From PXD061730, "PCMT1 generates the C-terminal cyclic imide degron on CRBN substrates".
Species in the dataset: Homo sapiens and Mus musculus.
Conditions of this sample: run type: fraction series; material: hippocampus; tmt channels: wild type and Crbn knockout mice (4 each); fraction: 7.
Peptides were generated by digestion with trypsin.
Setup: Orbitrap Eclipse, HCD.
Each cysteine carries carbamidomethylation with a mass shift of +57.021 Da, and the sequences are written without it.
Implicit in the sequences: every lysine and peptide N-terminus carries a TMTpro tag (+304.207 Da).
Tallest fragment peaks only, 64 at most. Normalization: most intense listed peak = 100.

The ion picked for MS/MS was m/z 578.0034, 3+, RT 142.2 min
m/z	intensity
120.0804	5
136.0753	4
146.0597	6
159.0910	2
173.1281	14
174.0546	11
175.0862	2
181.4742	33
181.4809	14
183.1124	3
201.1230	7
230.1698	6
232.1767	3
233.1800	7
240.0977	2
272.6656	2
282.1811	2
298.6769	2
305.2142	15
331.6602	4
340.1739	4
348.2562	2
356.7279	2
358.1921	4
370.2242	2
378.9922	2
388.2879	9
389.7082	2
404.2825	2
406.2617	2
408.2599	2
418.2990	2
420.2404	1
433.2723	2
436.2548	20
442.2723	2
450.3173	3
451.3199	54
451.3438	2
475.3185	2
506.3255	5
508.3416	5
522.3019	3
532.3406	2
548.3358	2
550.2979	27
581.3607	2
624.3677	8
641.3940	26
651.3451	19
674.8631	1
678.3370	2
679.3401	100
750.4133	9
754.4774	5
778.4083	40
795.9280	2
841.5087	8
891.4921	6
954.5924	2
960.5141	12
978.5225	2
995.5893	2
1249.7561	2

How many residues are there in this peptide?
Its length is 9 residues.

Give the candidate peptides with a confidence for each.
1. MNEVISLW[Trp->Kynurenin]K, probability 0.90

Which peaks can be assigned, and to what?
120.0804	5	none
136.0753	4	none
146.0597	6	none
159.0910	2	W immonium
173.1281	14	IS-CO internal
174.0546	11	none
175.0862	2	none
181.4742	33	none
181.4809	14	none
183.1124	3	IS-H2O internal
201.1230	7	IS internal
230.1698	6	none
232.1767	3	none
233.1800	7	none
240.0977	2	none
272.6656	2	none
282.1811	2	none
298.6769	2	none
305.2142	15	intact tag
331.6602	4	none
340.1739	4	none
348.2562	2	none
356.7279	2	none
358.1921	4	none
370.2242	2	none
378.9922	2	none
388.2879	9	none
389.7082	2	none
404.2825	2	none
406.2617	2	none
408.2599	2	a1+
418.2990	2	none
420.2404	1	none
433.2723	2	none
436.2548	20	b1+
442.2723	2	none
450.3173	3	none
451.3199	54	y1+
451.3438	2	none
475.3185	2	none
506.3255	5	none
508.3416	5	none
522.3019	3	a2+
532.3406	2	none
548.3358	2	none
550.2979	27	b2+
581.3607	2	none
624.3677	8	y2-NH3+
641.3940	26	y2+
651.3451	19	a3+
674.8631	1	none
678.3370	2	none
679.3401	100	b3+
750.4133	9	a4+
754.4774	5	y3+
778.4083	40	b4+
795.9280	2	none
841.5087	8	y4+
891.4921	6	b5+
954.5924	2	y5+
960.5141	12	b6-H2O+
978.5225	2	b6+
995.5893	2	none
1249.7561	2	none

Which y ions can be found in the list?
y1, y2, y3, y4 and y5.